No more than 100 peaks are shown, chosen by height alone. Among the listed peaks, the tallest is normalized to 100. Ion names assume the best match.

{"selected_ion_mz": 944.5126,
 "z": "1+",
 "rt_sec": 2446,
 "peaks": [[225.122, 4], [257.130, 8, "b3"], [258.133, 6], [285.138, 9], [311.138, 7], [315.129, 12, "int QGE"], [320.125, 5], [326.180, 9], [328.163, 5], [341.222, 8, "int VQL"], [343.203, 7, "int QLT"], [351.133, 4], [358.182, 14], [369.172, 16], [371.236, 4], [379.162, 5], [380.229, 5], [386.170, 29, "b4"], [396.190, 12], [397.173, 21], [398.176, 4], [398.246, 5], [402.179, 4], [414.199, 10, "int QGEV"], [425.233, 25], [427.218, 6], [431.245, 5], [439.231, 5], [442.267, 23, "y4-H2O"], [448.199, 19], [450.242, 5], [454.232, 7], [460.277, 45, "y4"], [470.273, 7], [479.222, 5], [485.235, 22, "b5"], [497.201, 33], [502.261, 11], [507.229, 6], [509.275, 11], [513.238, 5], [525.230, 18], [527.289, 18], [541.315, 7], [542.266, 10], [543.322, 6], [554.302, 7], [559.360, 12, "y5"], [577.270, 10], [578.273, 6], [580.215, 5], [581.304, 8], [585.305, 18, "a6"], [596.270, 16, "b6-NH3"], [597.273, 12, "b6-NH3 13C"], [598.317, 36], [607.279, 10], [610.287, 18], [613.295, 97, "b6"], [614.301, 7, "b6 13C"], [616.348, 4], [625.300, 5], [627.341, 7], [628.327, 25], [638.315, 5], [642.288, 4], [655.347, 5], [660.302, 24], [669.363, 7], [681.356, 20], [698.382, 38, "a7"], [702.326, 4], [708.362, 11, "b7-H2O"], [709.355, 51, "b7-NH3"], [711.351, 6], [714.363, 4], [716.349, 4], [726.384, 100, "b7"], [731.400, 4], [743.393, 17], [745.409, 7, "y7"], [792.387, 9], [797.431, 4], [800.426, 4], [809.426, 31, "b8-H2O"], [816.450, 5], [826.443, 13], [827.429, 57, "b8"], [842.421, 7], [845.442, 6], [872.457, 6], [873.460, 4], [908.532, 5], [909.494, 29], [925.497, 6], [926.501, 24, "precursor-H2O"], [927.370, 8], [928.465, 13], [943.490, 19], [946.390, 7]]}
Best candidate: AQGEVQLTV
Confidence: 99%
Close rivals: n/a
PTMs: none | Calculated mass: 943.4975 Da | Bonds covered: 7 of 8 | Protein's organism: Homo sapiens

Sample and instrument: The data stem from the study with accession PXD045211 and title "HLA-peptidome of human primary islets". Species: Homo sapiens. Recorded for this sample: material: pancreatic islets; clinical group: non-diabetic donor; treatment: none (untreated); extract: HLA class I-bound peptides (W6/32 immunoprecipitation). Protease digestion: not performed. The measurements were made on timsTOF SCP.